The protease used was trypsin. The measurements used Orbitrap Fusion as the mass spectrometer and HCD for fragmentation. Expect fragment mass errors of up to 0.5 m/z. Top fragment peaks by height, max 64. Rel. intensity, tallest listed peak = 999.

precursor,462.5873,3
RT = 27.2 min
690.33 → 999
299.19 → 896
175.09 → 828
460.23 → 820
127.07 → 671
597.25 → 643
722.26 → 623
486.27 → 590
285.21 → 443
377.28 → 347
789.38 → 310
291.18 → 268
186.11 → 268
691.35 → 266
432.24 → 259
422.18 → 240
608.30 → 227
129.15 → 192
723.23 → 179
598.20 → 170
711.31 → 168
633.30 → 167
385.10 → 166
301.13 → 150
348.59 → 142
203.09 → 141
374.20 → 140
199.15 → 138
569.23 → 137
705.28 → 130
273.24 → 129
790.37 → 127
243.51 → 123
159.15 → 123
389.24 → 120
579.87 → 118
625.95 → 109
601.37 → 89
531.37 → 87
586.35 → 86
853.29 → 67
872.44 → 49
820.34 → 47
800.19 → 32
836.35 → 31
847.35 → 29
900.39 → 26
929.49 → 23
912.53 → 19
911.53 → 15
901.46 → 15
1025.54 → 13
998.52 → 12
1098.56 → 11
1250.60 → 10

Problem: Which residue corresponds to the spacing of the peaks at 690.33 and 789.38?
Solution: The distance between the peaks is 99.05, which fits the residue mass of valine (V), 99.07.

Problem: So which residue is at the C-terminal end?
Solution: Arginine, written R.

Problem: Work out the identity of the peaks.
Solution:
175.09,y1
389.24,y3
486.27,y4
633.30,y5
690.33,y6
789.38,y7
460.23,b4
597.25,b5
299.19,b5^2+
348.59,b6^2+
377.28,b7^2+
900.39,b8
301.13,b8^3+
129.15,a1
432.24,a4
569.23,a5
872.44,a8
598.20,b5 13C
691.35,y6 13C
790.37,y7 13C
901.46,b8 13C

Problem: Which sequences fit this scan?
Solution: RMTAHVGFPTLR (very high)